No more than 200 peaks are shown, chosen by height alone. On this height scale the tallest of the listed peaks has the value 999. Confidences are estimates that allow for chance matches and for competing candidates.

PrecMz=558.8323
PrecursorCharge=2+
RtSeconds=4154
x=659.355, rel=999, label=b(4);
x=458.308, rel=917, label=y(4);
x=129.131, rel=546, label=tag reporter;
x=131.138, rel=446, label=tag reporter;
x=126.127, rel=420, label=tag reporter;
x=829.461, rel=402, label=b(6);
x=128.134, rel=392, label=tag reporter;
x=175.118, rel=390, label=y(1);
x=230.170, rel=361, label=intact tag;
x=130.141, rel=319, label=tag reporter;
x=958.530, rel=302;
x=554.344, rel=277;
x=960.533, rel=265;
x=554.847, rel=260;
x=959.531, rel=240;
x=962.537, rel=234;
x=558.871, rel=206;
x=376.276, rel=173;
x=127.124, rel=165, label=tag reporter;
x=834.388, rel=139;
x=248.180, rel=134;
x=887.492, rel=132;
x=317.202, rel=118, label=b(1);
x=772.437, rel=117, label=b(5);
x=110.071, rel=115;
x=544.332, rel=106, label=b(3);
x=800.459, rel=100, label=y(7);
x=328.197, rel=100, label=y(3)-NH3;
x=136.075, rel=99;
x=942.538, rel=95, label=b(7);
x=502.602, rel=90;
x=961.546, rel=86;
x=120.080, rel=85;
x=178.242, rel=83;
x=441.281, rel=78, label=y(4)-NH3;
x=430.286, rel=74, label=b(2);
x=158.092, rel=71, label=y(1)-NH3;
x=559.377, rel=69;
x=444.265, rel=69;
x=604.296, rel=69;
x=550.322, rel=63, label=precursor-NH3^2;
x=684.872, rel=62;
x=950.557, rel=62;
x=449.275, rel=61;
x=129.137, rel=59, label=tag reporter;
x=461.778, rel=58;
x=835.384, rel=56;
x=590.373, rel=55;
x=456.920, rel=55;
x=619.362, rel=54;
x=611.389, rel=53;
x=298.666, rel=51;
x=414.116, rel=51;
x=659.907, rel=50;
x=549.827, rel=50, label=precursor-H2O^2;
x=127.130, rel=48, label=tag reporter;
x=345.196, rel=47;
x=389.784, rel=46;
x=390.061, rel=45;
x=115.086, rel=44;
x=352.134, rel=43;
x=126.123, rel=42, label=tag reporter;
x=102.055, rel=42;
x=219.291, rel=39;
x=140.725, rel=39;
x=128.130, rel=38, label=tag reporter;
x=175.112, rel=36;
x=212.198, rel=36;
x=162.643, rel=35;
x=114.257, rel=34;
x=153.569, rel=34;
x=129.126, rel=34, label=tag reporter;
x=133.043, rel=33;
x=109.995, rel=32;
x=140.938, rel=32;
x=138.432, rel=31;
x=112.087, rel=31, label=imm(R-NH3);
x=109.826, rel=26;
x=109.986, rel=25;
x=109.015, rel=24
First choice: [TMT6plex]-SLNDLGLR (prob. 99%)
Mods: a TMT 6/10/11-plex tag on the N-terminus
Formula: C45[13C]4H86N13[15N]O15
Calculated mass: 1115.6502 Da
Precursor error: -0.1 ppm
Intensity explained: 59%
Bonds covered: 7 of 7
From protein: Cordon-bleu ubiquitin-like domain-containing protein (COBLL1, A0ABI7ZK83)
Position in protein: 280-287
Residues whose order the peaks leave open: none

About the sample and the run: Organism: Felis catus. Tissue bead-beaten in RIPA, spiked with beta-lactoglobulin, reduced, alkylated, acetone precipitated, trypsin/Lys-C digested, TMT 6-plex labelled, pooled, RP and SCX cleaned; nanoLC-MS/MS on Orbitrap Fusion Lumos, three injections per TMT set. The protein sample was treated with trypsin for digestion. MS used: Orbitrap Fusion Lumos.